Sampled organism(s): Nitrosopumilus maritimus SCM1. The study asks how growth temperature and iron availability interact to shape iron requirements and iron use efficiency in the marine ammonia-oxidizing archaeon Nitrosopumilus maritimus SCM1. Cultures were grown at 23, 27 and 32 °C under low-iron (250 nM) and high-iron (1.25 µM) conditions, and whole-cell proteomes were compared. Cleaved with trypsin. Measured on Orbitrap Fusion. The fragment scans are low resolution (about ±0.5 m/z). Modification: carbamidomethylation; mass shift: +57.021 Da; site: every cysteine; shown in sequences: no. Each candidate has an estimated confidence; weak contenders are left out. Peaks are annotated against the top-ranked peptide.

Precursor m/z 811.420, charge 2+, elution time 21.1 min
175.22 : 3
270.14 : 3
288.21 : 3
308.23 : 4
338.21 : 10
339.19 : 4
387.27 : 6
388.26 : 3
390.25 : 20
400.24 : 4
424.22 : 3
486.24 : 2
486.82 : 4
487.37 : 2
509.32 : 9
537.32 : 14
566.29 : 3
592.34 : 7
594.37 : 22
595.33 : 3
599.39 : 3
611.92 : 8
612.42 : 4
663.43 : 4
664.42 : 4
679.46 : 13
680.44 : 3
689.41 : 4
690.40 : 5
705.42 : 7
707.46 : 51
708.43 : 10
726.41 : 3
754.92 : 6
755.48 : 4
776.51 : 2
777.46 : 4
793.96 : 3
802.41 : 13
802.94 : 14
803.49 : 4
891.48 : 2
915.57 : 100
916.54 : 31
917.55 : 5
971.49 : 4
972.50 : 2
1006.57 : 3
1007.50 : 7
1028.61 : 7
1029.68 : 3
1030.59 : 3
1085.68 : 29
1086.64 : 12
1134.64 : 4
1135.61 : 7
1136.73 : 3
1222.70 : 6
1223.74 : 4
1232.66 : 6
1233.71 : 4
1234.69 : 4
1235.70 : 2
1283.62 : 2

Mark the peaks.
175.22  y1
390.25  y4
400.24  b4
509.32  a5
537.32  b5
566.29  a6
592.34  y6
594.37  b6
595.33  b6+i
611.92  y12^2
679.46  a7
689.41  b7-H2O
690.40  b7-NH3
705.42  y7
707.46  b7
708.43  b7+i
726.41  y14^2
754.92  y15^2
776.51  a8
802.41  p-H2O^2
915.57  y9
916.54  y9+i
917.55  b9
1028.61  y10
1029.68  y10+i
1085.68  y11
1086.64  y11+i
1222.70  y12
1223.74  y12+i
1232.66  b12
1233.71  b12+i

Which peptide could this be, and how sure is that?
IGNDHGIPIISDGGTR (0.99)

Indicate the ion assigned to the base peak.
m/z 915.57 is identified as y9, representing the last 9 residues (PIISDGGTR), charge 1+.

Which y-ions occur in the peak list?
y1, y4, y6, y7, y9, y10, y11, y12, y14 and y15.